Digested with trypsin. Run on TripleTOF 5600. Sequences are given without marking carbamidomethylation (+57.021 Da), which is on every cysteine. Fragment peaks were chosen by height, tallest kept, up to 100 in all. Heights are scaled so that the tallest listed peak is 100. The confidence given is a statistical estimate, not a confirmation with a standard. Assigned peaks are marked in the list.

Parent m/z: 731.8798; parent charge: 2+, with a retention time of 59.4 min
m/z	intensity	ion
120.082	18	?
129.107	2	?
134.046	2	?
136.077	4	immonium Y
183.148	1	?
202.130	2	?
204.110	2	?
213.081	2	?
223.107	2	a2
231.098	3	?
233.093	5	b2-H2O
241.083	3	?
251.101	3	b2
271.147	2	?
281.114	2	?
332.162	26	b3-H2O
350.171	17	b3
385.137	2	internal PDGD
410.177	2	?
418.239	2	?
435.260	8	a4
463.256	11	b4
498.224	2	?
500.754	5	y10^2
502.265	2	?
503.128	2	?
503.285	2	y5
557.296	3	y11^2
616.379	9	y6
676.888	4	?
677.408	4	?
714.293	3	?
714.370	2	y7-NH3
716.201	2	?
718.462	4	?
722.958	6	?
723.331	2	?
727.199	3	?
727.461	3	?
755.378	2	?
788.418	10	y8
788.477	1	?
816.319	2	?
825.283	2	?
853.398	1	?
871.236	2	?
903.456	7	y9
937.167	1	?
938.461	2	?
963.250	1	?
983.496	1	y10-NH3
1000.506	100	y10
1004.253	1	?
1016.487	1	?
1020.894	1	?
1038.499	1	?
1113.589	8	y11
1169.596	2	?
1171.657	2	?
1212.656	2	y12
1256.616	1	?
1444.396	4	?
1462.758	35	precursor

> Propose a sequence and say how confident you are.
{"YSVIPDGDLAGSIR": 0.99}